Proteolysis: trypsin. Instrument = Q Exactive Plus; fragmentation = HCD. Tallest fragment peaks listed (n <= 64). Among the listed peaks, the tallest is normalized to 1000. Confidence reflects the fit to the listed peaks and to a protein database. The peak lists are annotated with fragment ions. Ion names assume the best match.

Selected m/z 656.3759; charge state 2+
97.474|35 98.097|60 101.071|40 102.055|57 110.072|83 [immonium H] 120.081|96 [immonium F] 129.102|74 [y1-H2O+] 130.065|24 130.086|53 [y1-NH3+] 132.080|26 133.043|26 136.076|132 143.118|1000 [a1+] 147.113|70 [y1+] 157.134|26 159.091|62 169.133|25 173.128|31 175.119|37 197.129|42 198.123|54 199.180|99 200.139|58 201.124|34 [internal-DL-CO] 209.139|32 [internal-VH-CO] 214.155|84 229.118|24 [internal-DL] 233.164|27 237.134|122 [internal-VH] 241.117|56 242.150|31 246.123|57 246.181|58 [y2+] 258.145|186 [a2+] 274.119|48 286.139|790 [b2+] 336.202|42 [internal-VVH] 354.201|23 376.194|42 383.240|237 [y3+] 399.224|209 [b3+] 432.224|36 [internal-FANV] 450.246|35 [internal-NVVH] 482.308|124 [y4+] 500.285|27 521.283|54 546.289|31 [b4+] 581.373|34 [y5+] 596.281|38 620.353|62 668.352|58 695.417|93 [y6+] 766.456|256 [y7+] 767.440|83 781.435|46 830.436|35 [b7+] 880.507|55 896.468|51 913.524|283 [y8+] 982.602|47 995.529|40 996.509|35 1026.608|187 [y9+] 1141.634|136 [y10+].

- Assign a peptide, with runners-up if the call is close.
  [Carbamidomethyl]-LDLFANVVHVK (prob. 0.85); else none of these (prob. 0.15)

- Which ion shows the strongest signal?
  At m/z 143.118: a1+, corresponding to the first residue (L), charge 1+, minus CO.

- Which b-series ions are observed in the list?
  b2, b3, b4 and b7.

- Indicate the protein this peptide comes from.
  Isocitrate dehydrogenase [NAD] subunit, mitochondrial (Idh3b, Q91VA7), residues 135 to 145.

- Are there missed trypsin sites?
  Missed sites: 0.